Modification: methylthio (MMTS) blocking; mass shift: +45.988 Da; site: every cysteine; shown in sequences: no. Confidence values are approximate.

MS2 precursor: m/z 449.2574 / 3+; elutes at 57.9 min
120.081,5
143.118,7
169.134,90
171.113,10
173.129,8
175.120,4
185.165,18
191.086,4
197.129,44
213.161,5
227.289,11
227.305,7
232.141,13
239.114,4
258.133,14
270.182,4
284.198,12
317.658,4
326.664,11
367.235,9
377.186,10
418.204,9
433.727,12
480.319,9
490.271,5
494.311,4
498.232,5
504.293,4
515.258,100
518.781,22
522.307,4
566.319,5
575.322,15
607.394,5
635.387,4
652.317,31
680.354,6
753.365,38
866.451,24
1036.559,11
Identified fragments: 175.120 -> y(1) +R; 232.141 -> y(2) +G; 418.204 -> y(4) +GE; 515.258 -> y(5) +P; 258.133 -> y(5)^2+; 652.317 -> y(6) +H; 326.664 -> y(6)^2+; 753.365 -> y(7) +T; 377.186 -> y(7)^2+; 866.451 -> y(8) +L; 433.727 -> y(8)^2+; 490.271 -> y(9)^2+ +I; 1036.559 -> y(10) +G; 518.781 -> y(10)^2+; 575.322 -> y(11)^2+ +I; 197.129 -> b(2) +PV; 367.235 -> b(4) +IG; 480.319 -> b(5) +I; 498.232 -> y(5)-NH3; 317.658 -> y(6)-H2O^2+; 566.319 -> y(11)-H2O^2+; 169.134 -> a(2); 143.118 -> int(IG-CO); 171.113 -> int(IG); 185.165 -> int(VI-CO); 213.161 -> int(VI); 239.114 -> int(TH); 270.182 -> int(VIG); 284.198 -> int(IGI)
Putative IDs:
1. PVIGILTHPGEGR: almost certain, 99%
PTMs: none
Precursor mass error: -0.8 ppm
Measured neutral mass: 1344.750 Da

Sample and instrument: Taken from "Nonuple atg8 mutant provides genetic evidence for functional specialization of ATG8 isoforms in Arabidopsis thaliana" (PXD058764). This sample is of Arabidopsis thaliana origin. Conditions of this sample: strain: Col-0; material: seedlings, 7-day-old; extract: streptavidin pull-down of biotinylated proteins, on-bead trypsin digest. Digestion was done with trypsin. Setup: Orbitrap Exploris 480, HCD.